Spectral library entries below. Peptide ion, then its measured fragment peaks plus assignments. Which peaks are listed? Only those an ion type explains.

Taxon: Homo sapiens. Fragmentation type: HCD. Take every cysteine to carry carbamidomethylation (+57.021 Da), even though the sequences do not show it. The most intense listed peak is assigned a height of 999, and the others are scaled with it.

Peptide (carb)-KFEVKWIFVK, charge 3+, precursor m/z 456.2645
m=120.083 h=150 = imm. F
m=129.105 h=240 = y_1-H2O
m=130.089 h=99 = y_1-NH3
m=147.116 h=260 = y_1
m=159.095 h=468 = imm. W
m=224.617 h=56 = b_3^2+
m=246.186 h=228 = y_2
m=253.675 h=86 = y_4^2+
m=261.164 h=89 = internal-IF
m=272.181 h=80 = internal-WI-CO
m=274.153 h=65 = b_4^2+
m=300.177 h=97 = internal-WI
m=315.185 h=38 = internal-KW
m=338.202 h=54 = y_5-NH3^2+
m=346.717 h=72 = y_5^2+
m=393.257 h=670 = y_3
m=430.218 h=49 = b_3-H2O
m=447.247 h=94 = internal-WIF
m=448.227 h=396 = b_3
m=506.344 h=561 = y_4
m=519.302 h=65 = a_4
m=529.287 h=47 = b_4-H2O
m=546.319 h=44 = internal-WIFV
m=547.298 h=504 = b_4
m=692.426 h=999 = y_5
Chance of being right: 0.99

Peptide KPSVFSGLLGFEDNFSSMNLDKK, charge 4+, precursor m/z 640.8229
m=120.081 h=999 = imm. F
m=129.102 h=358 = y_1-H2O
m=130.086 h=70 = y_1-NH3
m=143.118 h=58 = internal-GL-CO
m=147.113 h=148 = y_1
m=171.113 h=77 = internal-GL
m=177.102 h=603 = internal-GF-CO
m=205.097 h=312 = internal-GF
m=226.154 h=87 = b_2
m=230.077 h=83 = internal-DN
m=244.129 h=54 = internal-DK
m=249.123 h=116 = internal-FE-CO
m=257.197 h=57 = y_2-H2O
m=266.148 h=58 = internal-PSV-H2O
m=275.207 h=480 = y_2
m=277.118 h=112 = internal-FE
m=284.160 h=74 = internal-PSV
m=334.138 h=64 = internal-GFE
m=341.109 h=99 = internal-EDN-H2O
m=359.119 h=77 = internal-EDN
m=390.234 h=192 = y_3
m=392.145 h=67 = internal-FED
m=412.255 h=101 = b_4
m=431.228 h=53 = internal-PSVF
m=449.166 h=65 = internal-GFED
m=503.318 h=102 = y_4
m=506.187 h=49 = internal-FEDN
m=559.325 h=63 = b_5
m=592.292 h=110 = y_10^2+
m=617.361 h=165 = y_5
m=649.805 h=222 = y_11^2+
m=685.366 h=114 = b_7-H2O
m=703.376 h=956 = b_7
m=705.320 h=89 = y_12-H2O^2+
m=705.820 h=140 = y_12-NH3^2+
m=714.324 h=300 = y_12^2+
m=748.402 h=109 = y_6
m=787.860 h=224 = y_13^2+
m=788.468 h=105 = a_8
m=798.453 h=97 = b_8-H2O
m=807.365 h=54 = y_14-H2O^2+
m=807.862 h=131 = y_14-NH3^2+
m=816.459 h=949 = b_8
m=835.433 h=226 = y_7
m=872.913 h=190 = y_15^2+
m=922.465 h=463 = y_8
m=929.547 h=76 = b_9
m=986.566 h=58 = b_10
m=1069.533 h=149 = y_9
m=1183.576 h=85 = y_10
m=1298.603 h=90 = y_11
Chance of being right: 0.99

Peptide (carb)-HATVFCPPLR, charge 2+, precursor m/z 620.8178
m=120.081 h=107 = imm. F
m=153.077 h=490 = a_1
m=175.119 h=389 = y_1
m=181.072 h=574 = b_1
m=252.109 h=303 = b_2
m=335.146 h=93 = b_3-H2O
m=465.281 h=491 = y_4-NH3
m=482.308 h=492 = y_4
m=625.311 h=88 = y_5-NH3
m=642.339 h=369 = y_5
m=789.406 h=851 = y_6
m=888.475 h=587 = y_7
m=971.510 h=152 = y_8-H2O
m=989.522 h=999 = y_8
m=1060.560 h=945 = y_9
Chance of being right: 0.99

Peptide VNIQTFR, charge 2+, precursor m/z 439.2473
m=120.081 h=71 = imm. F
m=158.092 h=49 = y_1-NH3
m=175.119 h=249 = y_1
m=186.124 h=98 = a_2
m=197.092 h=223 = b_2-NH3
m=200.139 h=122 = internal-NI-CO
m=212.102 h=18 = internal-QT-H2O
m=214.118 h=669 = b_2
m=221.128 h=41 = internal-TF-CO
m=228.134 h=47 = internal-NI
m=230.113 h=15 = internal-QT
m=242.150 h=55 = internal-IQ
m=249.123 h=32 = internal-TF
m=267.145 h=19 = y_4-H2O^2+
m=305.160 h=65 = y_2-NH3
m=310.175 h=38 = b_3-NH3
m=322.187 h=100 = y_2
m=327.203 h=83 = b_3
m=332.692 h=17 = y_5^2+
m=343.195 h=18 = internal-IQT
m=356.192 h=18 = internal-NIQ
m=405.225 h=18 = y_3-H2O
m=406.207 h=67 = y_3-NH3
m=423.235 h=533 = y_3
m=533.283 h=131 = y_4-H2O
m=534.268 h=196 = y_4-NH3
m=551.293 h=811 = y_4
m=646.368 h=25 = y_5-H2O
m=647.350 h=41 = y_5-NH3
m=664.377 h=999 = y_5
m=761.393 h=174 = y_6-NH3
m=778.419 h=651 = y_6
Chance of being right: 0.99

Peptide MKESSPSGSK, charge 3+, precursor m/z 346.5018
m=74.061 h=157 = y_1^2+
m=84.045 h=193 = imm. E-H2O
m=84.081 h=945 = imm. K-NH3
m=101.108 h=64 = imm. K
m=102.055 h=186 = imm. E
m=104.053 h=543 = imm. M
m=129.102 h=999 = y_1-H2O
m=130.087 h=216 = y_1-NH3
m=147.113 h=487 = y_1
m=234.145 h=185 = y_2
m=238.129 h=654 = y_5^2+
m=273.124 h=72 = b_5-H2O^2+
m=291.167 h=260 = y_3
m=340.496 h=59 = p-H2O^3+
m=360.189 h=65 = y_4-H2O
m=378.198 h=607 = y_4
m=444.724 h=72 = y_9-H2O^2+
m=453.729 h=113 = y_9^2+
m=457.240 h=134 = y_5-H2O
m=475.252 h=491 = y_5
m=563.248 h=126 = b_5
Chance of being right: 0.99